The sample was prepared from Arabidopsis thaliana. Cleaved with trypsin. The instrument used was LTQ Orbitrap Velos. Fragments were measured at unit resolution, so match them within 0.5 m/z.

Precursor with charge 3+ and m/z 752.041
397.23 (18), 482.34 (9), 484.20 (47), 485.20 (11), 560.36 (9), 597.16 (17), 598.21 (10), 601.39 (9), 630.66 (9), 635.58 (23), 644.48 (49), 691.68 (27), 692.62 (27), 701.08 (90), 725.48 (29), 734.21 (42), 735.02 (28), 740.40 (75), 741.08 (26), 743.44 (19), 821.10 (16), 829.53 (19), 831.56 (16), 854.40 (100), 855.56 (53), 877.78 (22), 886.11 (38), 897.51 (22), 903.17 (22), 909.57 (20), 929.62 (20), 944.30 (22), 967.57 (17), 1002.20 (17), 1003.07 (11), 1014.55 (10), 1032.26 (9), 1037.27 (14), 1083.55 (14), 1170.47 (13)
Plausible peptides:
  [Acetyl]-SKELTTEIDNNIEQISSYK (55%)
  SK[Acetyl]ELTTEIDNNIEQISSYK (35%)
Same sequence; the site is what is uncertain.
Protein match: Keratin, type I cytoskeletal 10 (KRT10, P13645)
Protein positions: 344-362
Organism: Homo sapiens
Precursor neutral mass: 2253.101 Da
Explained peaks for the first candidate: 397.23 is y(3); 482.34 is b(4)-H2O; 484.20 is y(4); 485.20 is y(4) 13C; 597.16 is y(5); 601.39 is b(5); 644.48 is b(11)^2; 701.08 is b(12)^2; 725.48 is y(6); 829.53 is b(14)^2; 831.56 is b(7); 854.40 is y(7); 855.56 is y(7) 13C; 886.11 is b(15)^2; 929.62 is b(16)^2; 944.30 is b(8); 967.57 is y(8)